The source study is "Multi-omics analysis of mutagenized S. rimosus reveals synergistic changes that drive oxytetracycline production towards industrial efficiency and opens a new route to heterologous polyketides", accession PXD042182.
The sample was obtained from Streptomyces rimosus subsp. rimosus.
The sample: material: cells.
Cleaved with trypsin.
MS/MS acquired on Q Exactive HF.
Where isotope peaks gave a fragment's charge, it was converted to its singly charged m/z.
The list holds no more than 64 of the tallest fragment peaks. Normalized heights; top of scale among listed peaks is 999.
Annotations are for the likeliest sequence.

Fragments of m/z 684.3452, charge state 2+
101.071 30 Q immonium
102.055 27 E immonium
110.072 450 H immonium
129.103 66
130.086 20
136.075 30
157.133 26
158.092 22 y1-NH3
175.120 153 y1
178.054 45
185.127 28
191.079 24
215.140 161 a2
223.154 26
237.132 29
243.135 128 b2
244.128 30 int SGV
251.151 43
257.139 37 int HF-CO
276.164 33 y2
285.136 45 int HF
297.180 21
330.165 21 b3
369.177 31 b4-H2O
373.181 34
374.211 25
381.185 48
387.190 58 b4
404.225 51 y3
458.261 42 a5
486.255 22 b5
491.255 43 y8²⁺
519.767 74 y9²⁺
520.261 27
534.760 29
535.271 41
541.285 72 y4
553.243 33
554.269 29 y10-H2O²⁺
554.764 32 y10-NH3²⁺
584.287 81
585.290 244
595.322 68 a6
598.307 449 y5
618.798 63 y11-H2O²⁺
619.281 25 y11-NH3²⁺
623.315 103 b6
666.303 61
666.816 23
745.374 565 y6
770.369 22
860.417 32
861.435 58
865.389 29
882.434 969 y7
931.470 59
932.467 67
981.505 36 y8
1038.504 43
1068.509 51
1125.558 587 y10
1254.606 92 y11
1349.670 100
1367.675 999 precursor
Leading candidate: LESGVHFGHQTR [secure]
Matched intensity: 79%; Bonds covered: 11 of 11; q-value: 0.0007; Protein: Small ribosomal subunit protein uS2 (rpsB, A0ABY3Z2H7); Protein positions: 10-21; Organism: Streptomyces rimosus; Specificity: one end was not made by the enzyme; Order not shown by the fragments: none